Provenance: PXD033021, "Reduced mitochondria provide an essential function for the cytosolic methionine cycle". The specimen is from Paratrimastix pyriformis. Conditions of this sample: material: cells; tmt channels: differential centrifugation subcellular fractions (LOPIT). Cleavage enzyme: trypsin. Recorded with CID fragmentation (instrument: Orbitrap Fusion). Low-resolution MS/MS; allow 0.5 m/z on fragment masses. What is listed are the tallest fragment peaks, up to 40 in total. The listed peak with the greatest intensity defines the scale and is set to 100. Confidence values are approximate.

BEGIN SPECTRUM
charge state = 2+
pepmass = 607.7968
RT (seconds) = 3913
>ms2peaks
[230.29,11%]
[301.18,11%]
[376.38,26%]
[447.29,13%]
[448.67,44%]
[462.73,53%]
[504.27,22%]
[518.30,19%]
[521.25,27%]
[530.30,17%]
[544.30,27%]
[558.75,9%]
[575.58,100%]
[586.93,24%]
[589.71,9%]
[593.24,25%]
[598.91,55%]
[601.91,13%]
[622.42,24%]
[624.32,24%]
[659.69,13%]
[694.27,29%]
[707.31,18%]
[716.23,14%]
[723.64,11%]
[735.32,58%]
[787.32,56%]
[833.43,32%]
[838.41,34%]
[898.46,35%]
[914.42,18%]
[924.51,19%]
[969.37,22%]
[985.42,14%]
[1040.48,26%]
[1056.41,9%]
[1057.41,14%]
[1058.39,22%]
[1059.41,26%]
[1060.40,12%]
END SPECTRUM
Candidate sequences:
* [+229.1629]-AYENMMAR	very high
Formula: C48[13C]4H84N13[15N]O15S2; Precursor error: +0.3 ppm; Matched intensity: 25%; Cleavages seen: 7 of 7; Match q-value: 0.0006; Source protein: Tetratricopeptide repeat protein 27 (PAPYR_2013, A0ABQ8UQM0); Location: 784-791; Precursor neutral mass: 1213.579 Da
Labelled peaks: 301.18 -> b1, 376.38 -> y6++, 593.24 -> b3, 598.91 -> parent-H2O++, 622.42 -> y5, 707.31 -> b4, 838.41 -> b5, 914.42 -> y7, 969.37 -> b6, 1040.48 -> b7